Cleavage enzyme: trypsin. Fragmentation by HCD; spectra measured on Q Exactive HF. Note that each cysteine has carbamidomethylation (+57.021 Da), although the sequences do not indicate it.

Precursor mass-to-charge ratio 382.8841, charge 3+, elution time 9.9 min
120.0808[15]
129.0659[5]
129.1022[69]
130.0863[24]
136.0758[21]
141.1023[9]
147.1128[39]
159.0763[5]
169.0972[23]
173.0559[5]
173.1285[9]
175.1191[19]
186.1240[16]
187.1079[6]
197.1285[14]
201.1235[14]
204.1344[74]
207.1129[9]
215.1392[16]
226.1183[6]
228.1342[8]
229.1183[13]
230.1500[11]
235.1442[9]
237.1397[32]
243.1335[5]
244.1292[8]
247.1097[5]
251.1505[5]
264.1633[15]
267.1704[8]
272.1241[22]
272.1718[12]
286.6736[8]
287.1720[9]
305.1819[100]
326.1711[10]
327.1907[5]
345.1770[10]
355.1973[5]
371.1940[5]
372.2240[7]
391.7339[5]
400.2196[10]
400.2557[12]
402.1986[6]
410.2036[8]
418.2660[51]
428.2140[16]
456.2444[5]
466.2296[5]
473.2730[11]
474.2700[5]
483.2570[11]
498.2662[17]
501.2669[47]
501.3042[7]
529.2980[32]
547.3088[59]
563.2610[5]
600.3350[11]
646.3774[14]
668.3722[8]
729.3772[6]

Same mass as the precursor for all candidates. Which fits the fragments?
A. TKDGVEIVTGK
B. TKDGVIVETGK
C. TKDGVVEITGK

C, sequence TKDGVVEITGK. b and y ions matched: 8 for A, 8 for B and 12 for C.

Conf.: almost certain
Ions assigned:
- 129.1022: y(1)-H2O
- 130.0863: y(1)-NH3
- 147.1128: y(1)
- 159.0763: int. TG
- 173.0559: int. DG
- 186.1240: y(2)-H2O
- 187.1079: y(2)-NH3
- 197.1285: int. IT-H2O
- 201.1235: y(4)-NH3^2
- 204.1344: y(2)
- 215.1392: int. IT
- 229.1183: int. VE
- 230.1500: b(2)
- 243.1335: int. EI
- 244.1292: int. KD
- 272.1241: int. DGV
- 287.1720: y(3)-H2O
- 305.1819: y(3)
- 345.1770: b(3)
- 371.1940: int. DGVV
- 400.2196: int. KDGV
- 400.2557: y(4)-H2O
- 402.1986: b(4)
- 418.2660: y(4)
- 473.2730: a(5)
- 483.2570: b(5)-H2O
- 501.2669: b(5)
- 529.2980: y(5)-H2O
- 547.3088: y(5)
- 600.3350: b(6)
- 646.3774: y(6)
- 729.3772: b(7)